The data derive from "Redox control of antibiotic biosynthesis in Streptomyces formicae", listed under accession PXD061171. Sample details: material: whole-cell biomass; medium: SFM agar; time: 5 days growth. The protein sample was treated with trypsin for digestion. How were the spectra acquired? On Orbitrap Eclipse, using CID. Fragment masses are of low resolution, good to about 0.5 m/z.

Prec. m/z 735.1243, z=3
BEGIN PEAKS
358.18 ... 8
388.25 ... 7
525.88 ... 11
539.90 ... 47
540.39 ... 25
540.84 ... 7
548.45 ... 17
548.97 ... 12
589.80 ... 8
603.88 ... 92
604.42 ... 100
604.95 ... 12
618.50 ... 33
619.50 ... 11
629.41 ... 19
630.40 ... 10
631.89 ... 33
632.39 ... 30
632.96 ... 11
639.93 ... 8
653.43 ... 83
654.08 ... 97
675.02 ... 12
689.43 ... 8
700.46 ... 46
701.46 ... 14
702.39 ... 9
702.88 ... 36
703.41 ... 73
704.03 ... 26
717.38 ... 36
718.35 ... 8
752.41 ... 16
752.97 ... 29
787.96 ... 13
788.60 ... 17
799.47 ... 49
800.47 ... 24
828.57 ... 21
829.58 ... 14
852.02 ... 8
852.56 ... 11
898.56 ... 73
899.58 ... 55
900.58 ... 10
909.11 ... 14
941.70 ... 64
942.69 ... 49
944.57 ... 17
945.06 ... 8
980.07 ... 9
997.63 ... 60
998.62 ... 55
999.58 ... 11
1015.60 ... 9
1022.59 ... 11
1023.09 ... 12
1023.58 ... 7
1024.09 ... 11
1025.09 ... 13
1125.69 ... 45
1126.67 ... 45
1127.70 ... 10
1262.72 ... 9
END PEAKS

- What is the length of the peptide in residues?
  A total of 18 residues.

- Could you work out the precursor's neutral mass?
  Subtract 1.00728 from the m/z and multiply the result by 3: 2202.351 Da.

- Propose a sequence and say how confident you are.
  [+304.2071]-ISIPLLHQVVVAQLAAAR (very high, 99%)

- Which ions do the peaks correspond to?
  388.25 = y4+; 539.90 = b7++; 603.88 = b8++; 618.50 = b3+; 619.50 = b3+ isotope; 629.41 = y6+; 630.40 = y6+ isotope; 631.89 = y12++; 653.43 = b9++; 700.46 = y7+; 701.46 = y7+ isotope; 703.41 = b10++; 752.97 = b11++; 787.96 = b12++; 799.47 = y8+; 800.47 = y8+ isotope; 828.57 = b5+; 829.58 = b5+ isotope; 852.02 = b13++; 898.56 = y9+; 941.70 = b6+; 944.57 = b15++; 980.07 = b16++; 997.63 = y10+; 1015.60 = b17++; 1125.69 = y11+; 1262.72 = y12+

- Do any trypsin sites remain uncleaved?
  There are none.

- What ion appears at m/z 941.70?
  Assignment for m/z 941.70: b6+, i.e. the first 6 residues (ISIPLL), charge 1+.